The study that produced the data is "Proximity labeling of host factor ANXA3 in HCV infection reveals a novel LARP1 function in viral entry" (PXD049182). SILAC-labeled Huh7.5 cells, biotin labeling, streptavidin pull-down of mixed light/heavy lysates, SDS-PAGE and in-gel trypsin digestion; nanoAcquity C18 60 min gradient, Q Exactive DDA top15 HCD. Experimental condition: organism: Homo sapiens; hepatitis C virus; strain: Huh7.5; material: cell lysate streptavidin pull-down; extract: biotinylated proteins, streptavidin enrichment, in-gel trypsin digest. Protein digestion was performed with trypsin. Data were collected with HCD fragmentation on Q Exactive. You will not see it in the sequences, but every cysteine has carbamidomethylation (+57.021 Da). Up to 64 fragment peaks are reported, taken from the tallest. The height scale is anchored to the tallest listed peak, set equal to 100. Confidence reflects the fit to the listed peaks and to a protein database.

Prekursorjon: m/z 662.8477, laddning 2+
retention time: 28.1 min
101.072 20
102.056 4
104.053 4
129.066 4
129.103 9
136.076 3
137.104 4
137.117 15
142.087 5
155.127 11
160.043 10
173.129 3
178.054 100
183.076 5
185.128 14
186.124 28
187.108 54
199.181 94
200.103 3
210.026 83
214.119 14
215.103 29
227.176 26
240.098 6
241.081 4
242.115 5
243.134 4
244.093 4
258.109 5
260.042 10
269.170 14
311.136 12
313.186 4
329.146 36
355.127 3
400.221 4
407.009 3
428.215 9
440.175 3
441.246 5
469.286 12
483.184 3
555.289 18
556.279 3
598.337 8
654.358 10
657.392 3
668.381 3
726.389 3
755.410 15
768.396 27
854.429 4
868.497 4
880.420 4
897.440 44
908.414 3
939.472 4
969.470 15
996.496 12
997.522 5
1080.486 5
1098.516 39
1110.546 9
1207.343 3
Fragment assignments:
155.127  y1+
269.170  y2+
469.286  y4+
726.389  y6+
969.470  y8+
1098.516  y9+
227.176  b2+
137.117  y1-H2O+
199.181  a2+
101.072  imm Q
102.056  imm E
Peptide call: IIEDQQESLNK(+8)
Confidence: very high
Elemental formula: C49[13C]6H93N13[15N]2O22; Bond coverage: 6 of 10; From protein: Lupus La protein (SSB, P05455); Protein positions: 318-328; Measured neutral mass: 1323.681 Da